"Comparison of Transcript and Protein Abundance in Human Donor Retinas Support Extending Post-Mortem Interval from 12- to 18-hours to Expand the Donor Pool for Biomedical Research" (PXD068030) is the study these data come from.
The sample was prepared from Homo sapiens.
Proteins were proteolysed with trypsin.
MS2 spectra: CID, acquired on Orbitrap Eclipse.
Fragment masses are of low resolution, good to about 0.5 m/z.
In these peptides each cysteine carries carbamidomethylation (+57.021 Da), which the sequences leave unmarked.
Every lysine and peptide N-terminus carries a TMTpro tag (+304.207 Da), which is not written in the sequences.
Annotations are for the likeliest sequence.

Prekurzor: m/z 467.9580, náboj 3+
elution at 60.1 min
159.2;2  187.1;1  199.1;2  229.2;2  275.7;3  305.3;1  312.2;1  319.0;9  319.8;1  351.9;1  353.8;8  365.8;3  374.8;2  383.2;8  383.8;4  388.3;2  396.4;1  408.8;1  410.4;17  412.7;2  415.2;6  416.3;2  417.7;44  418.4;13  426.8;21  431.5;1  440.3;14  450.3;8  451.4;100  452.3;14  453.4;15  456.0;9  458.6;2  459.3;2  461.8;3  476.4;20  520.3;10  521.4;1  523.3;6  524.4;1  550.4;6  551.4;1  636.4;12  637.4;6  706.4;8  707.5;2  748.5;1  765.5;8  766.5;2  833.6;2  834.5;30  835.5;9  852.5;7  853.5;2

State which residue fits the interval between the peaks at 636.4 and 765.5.
The observed gap, 129.1, agrees with the residue mass of glutamate (E), 129.0.

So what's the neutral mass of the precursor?
1400.852 Da [(m/z − 1.00728) × 3].

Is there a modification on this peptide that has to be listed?
None.

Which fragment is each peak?
ion	m/z
y1 +K	451.4
y2 +V	550.4
y2²⁺	275.7
y4²⁺ +ES	383.8
y5²⁺ +L	440.3
b2 +AF	523.3
b3 +L	636.4
b4 +E	765.5
b4²⁺	383.2
b5 +S	852.5
b5²⁺	426.8
b6²⁺ +V	476.4
b5-H2O	834.5
b5-H2O²⁺	417.7
b3²⁺ or y3²⁺	319.0
y1 iso1	452.3
b2 iso1	524.4
y2 iso1	551.4
b5-H2O iso1	835.5
b5 iso1	853.5

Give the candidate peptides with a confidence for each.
{"AFLESVK": 0.99}

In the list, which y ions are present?
y1, y2, y4 and y5.

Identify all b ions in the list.
b2, b3, b4, b5 and b6.

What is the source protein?
Peripherin-2 (PRPH2, P23942), residues 318 to 324.